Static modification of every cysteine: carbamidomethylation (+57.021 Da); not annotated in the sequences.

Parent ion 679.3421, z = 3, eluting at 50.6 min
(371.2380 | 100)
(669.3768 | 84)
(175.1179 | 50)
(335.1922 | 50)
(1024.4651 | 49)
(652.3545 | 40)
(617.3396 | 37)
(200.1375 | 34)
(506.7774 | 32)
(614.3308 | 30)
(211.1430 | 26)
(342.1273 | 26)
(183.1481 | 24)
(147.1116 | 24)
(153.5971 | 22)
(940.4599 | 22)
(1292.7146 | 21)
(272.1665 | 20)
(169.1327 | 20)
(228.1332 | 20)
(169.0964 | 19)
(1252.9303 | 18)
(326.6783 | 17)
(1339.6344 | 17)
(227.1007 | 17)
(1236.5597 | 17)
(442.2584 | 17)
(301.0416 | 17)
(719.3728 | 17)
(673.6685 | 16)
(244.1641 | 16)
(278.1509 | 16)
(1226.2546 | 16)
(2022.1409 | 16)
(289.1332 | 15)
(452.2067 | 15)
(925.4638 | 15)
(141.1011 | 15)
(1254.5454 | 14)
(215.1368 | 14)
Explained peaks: y1 175.1179 | y2 272.1665 | y6 669.3768 | y6(2+) 335.1922 | y8(2+) 442.2584 | y9(2+) 506.7774 | y16(2+) 940.4599 | b5 617.3396 | b8 1024.4651 | b10 1254.5454 | y5-NH3(2+) 278.1509 | y6-NH3 652.3545 | y6-NH3(2+) 326.6783 | b10-H2O 1236.5597 | p-NH3(3+) 673.6685 | internal-LP-CO 183.1481 | internal-LP 211.1430 | internal-TL 215.1368
Putative peptide: RLFAEYEDETLPSGRPR
Confidence: almost certain, 99%
PTMs: none
Molecular formula: C89H138N26O29
Monoisotopic mass: 2035.0123 Da
Share of listed intensity explained: 52%
Backbone bonds with an ion: 8 of 16
From protein: Putative Helicase (N-terminal) (NITMOv2_2416, A0A0K2GCZ4)
Protein positions: 336-352
Organism: Nitrospira moscoviensis
Observed mass: 2035.004 Da
Residues whose order the peaks leave open: L2-E5, Y6-D8, P12-R15

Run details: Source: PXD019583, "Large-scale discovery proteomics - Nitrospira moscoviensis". Taxon: Nitrospira moscoviensis. Conditions of this sample: run type: fraction series; strain: M-1; genome: NZ_CP011801.1; material: cells; medium: NOB mineral salts medium with nitrite; setting: membrane bioreactor, steady state; extract: soluble protein fraction, high pH reversed-phase fractionated; fraction: high pH fraction 4. Digest: trypsin. Recorded on Q Exactive.